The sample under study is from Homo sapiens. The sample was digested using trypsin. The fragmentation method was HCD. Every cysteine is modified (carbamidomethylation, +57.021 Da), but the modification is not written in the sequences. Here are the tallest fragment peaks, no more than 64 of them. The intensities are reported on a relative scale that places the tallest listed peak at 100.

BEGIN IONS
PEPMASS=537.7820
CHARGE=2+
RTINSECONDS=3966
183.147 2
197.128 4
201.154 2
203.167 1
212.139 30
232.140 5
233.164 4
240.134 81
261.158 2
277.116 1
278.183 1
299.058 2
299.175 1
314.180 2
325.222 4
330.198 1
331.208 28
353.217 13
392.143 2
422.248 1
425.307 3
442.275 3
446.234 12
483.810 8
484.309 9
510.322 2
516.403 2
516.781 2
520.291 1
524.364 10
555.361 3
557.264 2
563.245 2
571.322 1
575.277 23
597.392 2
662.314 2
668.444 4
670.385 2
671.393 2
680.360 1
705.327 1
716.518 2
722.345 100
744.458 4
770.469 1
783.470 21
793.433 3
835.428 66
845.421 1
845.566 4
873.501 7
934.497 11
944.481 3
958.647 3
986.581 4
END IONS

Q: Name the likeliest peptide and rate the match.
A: [Carbamyl]-PVIFEDVGR 0.99

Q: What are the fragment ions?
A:
232.140	y_2+ +GR
331.208	y_3+ +V
446.234	y_4+ +D
575.277	y_5+ +E
722.345	y_6+ +F
835.428	y_7+ +I
934.497	y_8+ +V
240.134	b_2+ +[Carbamyl]-PV
353.217	b_3+ +I
314.180	y_3-NH3+
557.264	y_5-H2O+
212.139	a_2+
325.222	a_3+
233.164	internal-IF-CO
261.158	internal-IF
277.116	internal-FE
392.143	internal-FED